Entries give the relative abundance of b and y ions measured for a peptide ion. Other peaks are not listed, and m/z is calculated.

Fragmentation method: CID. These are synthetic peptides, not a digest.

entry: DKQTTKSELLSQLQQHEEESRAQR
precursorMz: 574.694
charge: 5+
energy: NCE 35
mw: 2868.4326
MZ: [175.119, 244.129, 309.178, 372.188, 373.699, 374.215, 381.183, 382.212, 395.209, 411.222, 423.869, 438.220, 459.730, 466.555, 473.235, 502.741, 504.250, 516.272, 530.316, 534.290, 546.936, 575.947, 576.976, 613.642, 616.330, 617.348, 622.662, 635.300, 651.336, 665.676, 680.359, 694.351, 699.329, 702.378, 708.690, 723.361, 736.901, 746.390, 751.705, 755.871, 766.060, 789.410, 799.742, 800.931, 819.901, 833.425, 856.428, 863.417, 864.960, 875.433, 918.453, 919.959, 976.501, 998.011, 1031.537, 1062.532]
h: [4, 7, 88, 7, 9, 9, 5, 2, 4, 2, 2, 16, 4, 4, 5, 27, 27, 14, 7, 4, 14, 5, 9, 100, 11, 7, 4, 23, 57, 7, 12, 7, 30, 16, 7, 36, 7, 4, 30, 62, 7, 2, 5, 5, 7, 2, 2, 45, 7, 2, 4, 7, 4, 2, 2, 2]
ion: ["y1", "b2", "y5++", "b3", "y6++", "y3", "y9+++", "b10+++", "b7++", "b11+++", "y10+++", "y7++", "b8++", "y11+++", "b4", "y8++", "y12+++", "b9++", "y4", "b14+++", "y13+++", "y14+++", "b15+++", "y15+++", "b11++", "y5", "b16+++", "y10++", "y16+++", "b17+++", "b12++", "y17+++", "y11++", "b6", "b18+++", "y18+++", "b13++", "y6", "b19+++", "y12++", "y19+++", "b7", "y20+++", "b14++", "y13++", "y21+++", "b22+++", "y14++", "b15++", "y7", "b8", "y15++", "y16++", "b17++", "b9", "b18++"]

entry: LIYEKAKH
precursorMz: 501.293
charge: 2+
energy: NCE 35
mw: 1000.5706
MZ: [156.077, 227.175, 355.209, 388.208, 390.239, 423.758, 444.751, 483.304, 519.281, 612.346, 647.376, 718.413, 775.410, 846.508, 888.494]
h: [49, 11, 7, 58, 4, 15, 13, 55, 15, 18, 10, 23, 82, 100, 1]
ion: ["y1", "b2", "y3", "y6++", "b3", "b7++", "y7++", "y4", "b4", "y5", "b5", "b6", "y6", "b7", "y7"]

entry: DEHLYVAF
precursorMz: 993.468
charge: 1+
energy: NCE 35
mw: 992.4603
MZ: [382.136, 495.220, 658.283, 749.398, 757.352, 828.389, 878.441]
h: [10, 20, 43, 7, 94, 100, 4]
ion: ["b3", "b4", "b5", "y6", "b6", "b7", "y7"]

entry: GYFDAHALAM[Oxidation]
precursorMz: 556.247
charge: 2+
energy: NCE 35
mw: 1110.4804
MZ: [166.053, 221.092, 237.090, 346.145, 350.174, 368.160, 381.664, 421.212, 438.206, 446.205, 473.725, 483.187, 527.737, 629.308, 691.283, 744.334, 762.321, 875.405, 891.403, 946.442]
h: [17, 11, 58, 2, 4, 6, 1, 7, 6, 49, 3, 6, 9, 11, 7, 29, 7, 100, 38, 80]
ion: ["y1", "b2", "y2", "b6++", "y3", "b3", "b7++", "y4", "b8++", "y8++", "b9++", "b4", "y9++", "y6", "b6", "y7", "b7", "b8", "y8", "b9"]

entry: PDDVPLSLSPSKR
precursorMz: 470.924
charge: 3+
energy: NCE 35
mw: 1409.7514
MZ: [175.119, 213.087, 244.153, 287.669, 303.214, 328.114, 344.211, 387.727, 390.246, 427.182, 444.269, 487.299, 492.795, 524.235, 542.330, 574.331, 599.843, 618.827, 637.319, 657.357, 687.415, 724.351, 774.447, 837.435, 887.531, 924.467, 984.584]
h: [6, 11, 18, 20, 1, 15, 6, 16, 8, 26, 5, 78, 58, 14, 25, 53, 50, 4, 12, 100, 12, 16, 18, 5, 2, 1, 3]
ion: ["y1", "b2", "y4++", "y5++", "y2", "b3", "y6++", "y7++", "y3", "b4", "y8++", "y4", "y9++", "b5", "y10++", "y5", "y11++", "b12++", "b6", "y12++", "y6", "b7", "y7", "b8", "y8", "b9", "y9"]

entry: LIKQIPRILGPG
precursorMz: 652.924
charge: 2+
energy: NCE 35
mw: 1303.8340
MZ: [227.175, 230.114, 343.198, 355.270, 411.763, 425.287, 481.829, 483.329, 538.371, 539.840, 566.882, 596.413, 612.383, 615.408, 693.466, 709.436, 822.520, 849.567, 950.578, 962.651, 1075.735, 1078.673, 1132.756]
h: [1, 3, 12, 4, 1, 5, 2, 22, 12, 100, 12, 38, 4, 15, 1, 95, 40, 5, 52, 6, 12, 9, 9]
ion: ["b2", "y3", "y4", "b3", "y8++", "b7++", "b8++", "b4", "b9++", "y10++", "b10++", "b5", "y6", "b11++", "b6", "y7", "y8", "b7", "y9", "b8", "b9", "y10", "b10"]

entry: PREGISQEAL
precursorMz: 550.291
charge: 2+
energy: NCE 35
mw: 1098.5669
MZ: [203.139, 254.161, 332.182, 383.204, 384.704, 440.225, 449.225, 460.240, 484.743, 501.764, 553.309, 640.341, 768.400, 846.420, 897.442, 968.480]
h: [3, 6, 3, 2, 3, 8, 28, 1, 100, 1, 1, 4, 8, 2, 8, 7]
ion: ["y2", "b2", "y3", "b3", "b7++", "b4", "b8++", "y4", "b9++", "y9++", "b5", "b6", "b7", "y8", "b8", "b9"]

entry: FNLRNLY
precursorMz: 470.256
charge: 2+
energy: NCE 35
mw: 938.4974
MZ: [182.081, 262.119, 295.165, 375.203, 379.719, 396.722, 409.208, 531.304, 565.309, 645.347, 678.393, 758.431, 792.436]
h: [60, 25, 4, 5, 25, 1, 2, 7, 20, 8, 42, 100, 6]
ion: ["y1", "b2", "y2", "b3", "b6++", "y6++", "y3", "b4", "y4", "b5", "y5", "b6", "y6"]

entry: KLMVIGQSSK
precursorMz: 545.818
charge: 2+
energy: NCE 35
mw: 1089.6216
MZ: [234.145, 242.186, 321.177, 359.708, 373.227, 449.235, 472.295, 481.771, 506.257, 585.379, 619.341, 642.401, 718.409, 770.459, 849.450, 857.491, 944.523, 962.534]
h: [3, 7, 7, 1, 6, 3, 23, 3, 48, 24, 52, 2, 37, 6, 100, 4, 11, 87]
ion: ["y2", "b2", "y3", "y7++", "b3", "y4", "b4", "y9++", "y5", "b5", "y6", "b6", "y7", "b7", "y8", "b8", "b9", "y9"]

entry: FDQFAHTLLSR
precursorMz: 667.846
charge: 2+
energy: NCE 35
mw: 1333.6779
MZ: [262.151, 263.103, 363.716, 373.666, 375.235, 391.161, 399.235, 472.769, 480.732, 488.319, 537.274, 538.230, 580.790, 589.367, 594.312, 609.267, 726.426, 746.326, 797.463, 847.373, 944.531, 960.457, 1072.590, 1073.542, 1160.573]
h: [9, 8, 6, 4, 15, 24, 3, 8, 4, 23, 45, 13, 4, 58, 24, 15, 100, 21, 79, 12, 55, 9, 6, 13, 4]
ion: ["y2", "b2", "y6++", "b6++", "y3", "b3", "y7++", "y8++", "b8++", "y4", "b9++", "b4", "b10++", "y5", "y10++", "b5", "y6", "b6", "y7", "b7", "y8", "b8", "y9", "b9", "b10"]